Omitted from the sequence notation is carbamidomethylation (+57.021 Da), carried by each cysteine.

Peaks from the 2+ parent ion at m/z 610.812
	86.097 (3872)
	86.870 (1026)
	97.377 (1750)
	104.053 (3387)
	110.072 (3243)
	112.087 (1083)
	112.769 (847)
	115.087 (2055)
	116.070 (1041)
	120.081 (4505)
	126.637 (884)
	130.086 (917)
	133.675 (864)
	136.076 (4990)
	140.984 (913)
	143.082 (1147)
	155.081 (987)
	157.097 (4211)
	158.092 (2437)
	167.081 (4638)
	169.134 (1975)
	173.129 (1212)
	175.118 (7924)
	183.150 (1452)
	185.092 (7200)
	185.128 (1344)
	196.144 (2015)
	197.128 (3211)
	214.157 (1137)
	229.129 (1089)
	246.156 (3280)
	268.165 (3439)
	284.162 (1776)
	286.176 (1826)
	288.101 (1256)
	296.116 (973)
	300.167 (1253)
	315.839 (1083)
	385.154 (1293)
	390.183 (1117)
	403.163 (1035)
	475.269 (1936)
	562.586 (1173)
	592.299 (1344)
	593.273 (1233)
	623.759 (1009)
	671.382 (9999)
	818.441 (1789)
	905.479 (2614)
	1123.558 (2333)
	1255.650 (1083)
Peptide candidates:
#1 PSMSFPVSAAAR, probability 0.99
Theoretical neutral mass: 1219.6019 Da
Cleavages seen: 8 of 11
Protein: AAA+ ATPase domain-containing protein (CHLRE_17g747247v5, A0A2K3CS49)
Location: 196-207
Species: Chlamydomonas reinhardtii
Neutral mass: 1219.609 Da
Termini: one end was not made by the enzyme
Peak labels:
175.118,y1
246.156,y2
475.269,y5
671.382,y7
818.441,y8
905.479,y9
1123.558,y11
185.092,b2
403.163,b4
158.092,y1-NH3
229.129,y2-NH3
300.167,y3-NH3
167.081,b2-H2O
385.154,b4-H2O
157.097,a2
115.087,internal AA-CO
143.082,internal AA
169.134,internal PV-CO
197.128,internal PV
284.162,internal PVS
104.053,imm M
112.087,imm R-NH3
120.081,imm F

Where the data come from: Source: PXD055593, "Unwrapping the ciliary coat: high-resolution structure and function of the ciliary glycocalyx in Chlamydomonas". Origin (species): Chlamydomonas reinhardtii. The sample was digested using trypsin. Instrument = Q Exactive HF; fragmentation = HCD.